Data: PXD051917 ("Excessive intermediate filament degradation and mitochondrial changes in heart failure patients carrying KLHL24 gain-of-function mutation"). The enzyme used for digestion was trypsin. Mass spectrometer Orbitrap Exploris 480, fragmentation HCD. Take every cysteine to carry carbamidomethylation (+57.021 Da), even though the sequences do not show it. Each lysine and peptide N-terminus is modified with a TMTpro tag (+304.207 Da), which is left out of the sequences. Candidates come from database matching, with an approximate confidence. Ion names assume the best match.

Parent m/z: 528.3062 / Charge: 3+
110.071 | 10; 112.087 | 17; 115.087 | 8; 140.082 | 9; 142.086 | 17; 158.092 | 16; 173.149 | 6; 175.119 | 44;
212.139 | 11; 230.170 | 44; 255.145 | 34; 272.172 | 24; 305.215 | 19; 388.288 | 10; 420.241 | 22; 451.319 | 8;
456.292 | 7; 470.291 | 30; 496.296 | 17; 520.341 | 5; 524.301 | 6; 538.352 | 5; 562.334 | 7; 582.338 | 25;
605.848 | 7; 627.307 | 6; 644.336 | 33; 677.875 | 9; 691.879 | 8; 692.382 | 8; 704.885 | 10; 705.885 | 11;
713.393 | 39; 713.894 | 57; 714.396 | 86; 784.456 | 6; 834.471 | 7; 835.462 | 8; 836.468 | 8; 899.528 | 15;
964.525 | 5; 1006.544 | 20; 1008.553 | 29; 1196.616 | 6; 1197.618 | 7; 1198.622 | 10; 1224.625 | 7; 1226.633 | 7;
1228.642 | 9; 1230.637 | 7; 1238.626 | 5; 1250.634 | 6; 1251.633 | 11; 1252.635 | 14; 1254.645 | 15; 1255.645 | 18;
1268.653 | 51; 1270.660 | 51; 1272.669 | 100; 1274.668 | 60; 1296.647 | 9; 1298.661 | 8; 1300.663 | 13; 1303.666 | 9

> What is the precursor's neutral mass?
The neutral mass is 1581.897 Da, from (m/z − 1.00728) × 3.

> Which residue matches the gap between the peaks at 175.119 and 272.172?
Spacing 97.053 -> proline (P), residue mass 97.053.

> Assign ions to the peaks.
175.119 (y1 +R), 272.172 (y2 +P), 644.336 (y6), 582.338 (y8++ +SK), 420.241 (b1 +D), 470.291 (b3++ +SK), 562.334 (b5++ +PS), 605.848 (b6++ +S), 158.092 (y1-NH3), 255.145 (y2-NH3), 627.307 (y6-NH3), 112.087 (R-NH3 immonium), 305.215 (whole tag)

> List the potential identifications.
DSKPSSTPR, confident

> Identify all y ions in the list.
y1, y2, y6 and y8.

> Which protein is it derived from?
Nucleophosmin (NPM1, P06748), residues 213 to 221.